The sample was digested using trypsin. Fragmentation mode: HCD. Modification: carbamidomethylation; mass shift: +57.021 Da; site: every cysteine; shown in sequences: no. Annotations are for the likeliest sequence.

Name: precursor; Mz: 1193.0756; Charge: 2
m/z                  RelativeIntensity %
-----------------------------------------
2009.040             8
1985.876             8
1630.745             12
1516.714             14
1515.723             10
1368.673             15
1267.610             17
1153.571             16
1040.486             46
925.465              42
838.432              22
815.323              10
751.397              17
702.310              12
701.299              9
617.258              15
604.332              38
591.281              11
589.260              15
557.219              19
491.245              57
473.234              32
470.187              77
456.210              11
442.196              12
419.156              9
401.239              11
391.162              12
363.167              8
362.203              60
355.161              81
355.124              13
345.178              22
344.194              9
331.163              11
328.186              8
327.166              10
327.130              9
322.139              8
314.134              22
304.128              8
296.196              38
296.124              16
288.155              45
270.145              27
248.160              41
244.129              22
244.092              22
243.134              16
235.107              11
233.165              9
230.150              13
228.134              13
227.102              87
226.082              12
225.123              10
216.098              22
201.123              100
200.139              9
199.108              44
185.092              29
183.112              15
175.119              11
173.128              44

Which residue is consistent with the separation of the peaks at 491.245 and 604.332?
Gap 113.087: leucine or isoleucine (L/I), residue mass 113.084.

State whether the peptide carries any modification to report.
None.

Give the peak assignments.
* 248.160 = y2
* 362.203 = y3
* 491.245 = y4
* 604.332 = y5
* 751.397 = y6
* 838.432 = y7
* 925.465 = y8
* 1040.486 = y9
* 1153.571 = y10
* 1267.610 = y11
* 1368.673 = y12
* 1515.723 = y13
* 1630.745 = y14
* 201.123 = b2
* 401.239 = b4
* 230.150 = y2-H2O
* 344.194 = y3-H2O
* 345.178 = y3-NH3
* 473.234 = y4-H2O
* 183.112 = b2-H2O
* 296.196 = b3-H2O
* 173.128 = a2
* 185.092 = int SP
* 199.108 = int PE-CO
* 200.139 = int NI-CO
* 216.098 = int TN
* 225.123 = int IE-H2O
* 227.102 = int PE
* 228.134 = int NI
* 235.107 = int SF
* 243.134 = int IE
* 244.092 = int QD
* 270.145 = int SIS-H2O
* 288.155 = int SIS
* 296.124 = int SPE-H2O
* 304.128 = int SSF-H2O
* 314.134 = int SPE
* 322.139 = int SSF
* 355.161 = int PEQ
* 363.167 = int FTN
* 391.162 = int QDF
* 442.196 = int SPEQ
* 470.187 = int PEQD
* 617.258 = int PEQDF
* 1516.714 = y13+i

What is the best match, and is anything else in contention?
ISISPEQDFTNIDSSFIENTK - very strong, 99%